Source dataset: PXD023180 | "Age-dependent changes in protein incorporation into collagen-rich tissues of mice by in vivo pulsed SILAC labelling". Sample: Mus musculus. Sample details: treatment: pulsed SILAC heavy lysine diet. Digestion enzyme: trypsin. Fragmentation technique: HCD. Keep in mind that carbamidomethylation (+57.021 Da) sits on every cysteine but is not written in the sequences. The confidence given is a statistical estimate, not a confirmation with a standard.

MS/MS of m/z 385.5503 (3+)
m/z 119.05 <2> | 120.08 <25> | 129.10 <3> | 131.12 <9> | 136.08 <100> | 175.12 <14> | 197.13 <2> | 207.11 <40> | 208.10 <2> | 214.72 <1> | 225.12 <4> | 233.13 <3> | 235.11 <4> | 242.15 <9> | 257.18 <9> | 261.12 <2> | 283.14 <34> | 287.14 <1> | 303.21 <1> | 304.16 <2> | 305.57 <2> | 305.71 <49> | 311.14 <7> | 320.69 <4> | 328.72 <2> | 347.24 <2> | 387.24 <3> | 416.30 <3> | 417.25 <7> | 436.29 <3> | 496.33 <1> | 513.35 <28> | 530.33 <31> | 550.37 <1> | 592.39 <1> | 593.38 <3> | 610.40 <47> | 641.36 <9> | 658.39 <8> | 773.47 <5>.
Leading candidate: AYFYPPLKR [firm]
PTMs: none | Monoisotopic mass: 1153.6284 Da | Precursor mass error: +0.6 ppm | Bonds covered: 7 of 8 | Precursor neutral mass: 1153.629 Da | Peptide ends: one end was not made by the enzyme | Residues the ladder does not order: A1-Y2
Annotated peaks: {"imm. F": 120.08, "imm. Y": 136.08, "y_1": 175.12, "a_2": 207.11, "internal-YP-CO": 233.13, "b_2": 235.11, "y_4^2": 257.18, "internal-YP": 261.12, "internal-YF-CO": 283.14, "y_2": 303.21, "y_5^2": 305.71, "internal-YF": 311.14, "y_6^2": 387.24, "y_3": 416.30, "internal-PPLK": 436.29, "y_4-NH3": 496.33, "y_4": 513.35, "y_5-NH3": 593.38, "y_5": 610.40, "y_6": 773.47}